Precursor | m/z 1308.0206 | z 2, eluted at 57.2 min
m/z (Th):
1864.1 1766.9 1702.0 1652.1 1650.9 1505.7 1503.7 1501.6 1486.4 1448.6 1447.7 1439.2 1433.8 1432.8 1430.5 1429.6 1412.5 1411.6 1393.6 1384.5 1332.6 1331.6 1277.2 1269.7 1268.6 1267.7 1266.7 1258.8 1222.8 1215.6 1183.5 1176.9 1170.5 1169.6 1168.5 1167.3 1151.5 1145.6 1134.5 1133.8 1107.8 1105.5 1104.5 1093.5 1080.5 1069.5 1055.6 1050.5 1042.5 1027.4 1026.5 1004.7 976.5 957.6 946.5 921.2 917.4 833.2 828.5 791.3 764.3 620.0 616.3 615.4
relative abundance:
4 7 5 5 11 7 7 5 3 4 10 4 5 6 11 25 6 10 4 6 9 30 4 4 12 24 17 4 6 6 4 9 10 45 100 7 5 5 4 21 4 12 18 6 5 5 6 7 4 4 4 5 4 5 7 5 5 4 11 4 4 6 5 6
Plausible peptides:
* DFSPVC[Carbamidomethyl]GSDM[Oxidation]ATYPNEC[Carbamidomethyl]TLC[Carbamidomethyl]M[Oxidation]K 35%
* none of these 65%
Fragment annotation:
* 828.5 = y6
* 957.6 = y7
* 1168.5 = y9
* 1331.6 = y10
* 1503.7 = y12
* 1650.9 = y13
* 1133.8 = y19(2+)
* 1176.9 = y20(2+)
* 1183.5 = b11
* 1447.7 = b13
* 1151.5 = y9-NH3
* 1266.7 = b12-H2O
* 1429.6 = b13-H2O
* 1169.6 = y9 M+1
* 1332.6 = y10 M+1
* 1430.5 = b13-H2O M+1
* 1448.6 = b13 M+1
* 1652.1 = y13 M+1

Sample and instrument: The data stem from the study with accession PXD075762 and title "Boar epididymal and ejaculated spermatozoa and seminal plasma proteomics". This one is from Sus scrofa domesticus. Recorded for this sample: strain: Pietrain; material: ejaculated spermatozoa; health: mature fertile; fraction: gel band 19; extract: SDS extraction, SDS-PAGE in-gel tryptic digest. Cleaved with trypsin. Which instrument and fragmentation? LTQ Orbitrap Velos and CID. Fragment m/z values are accurate only to about 0.5.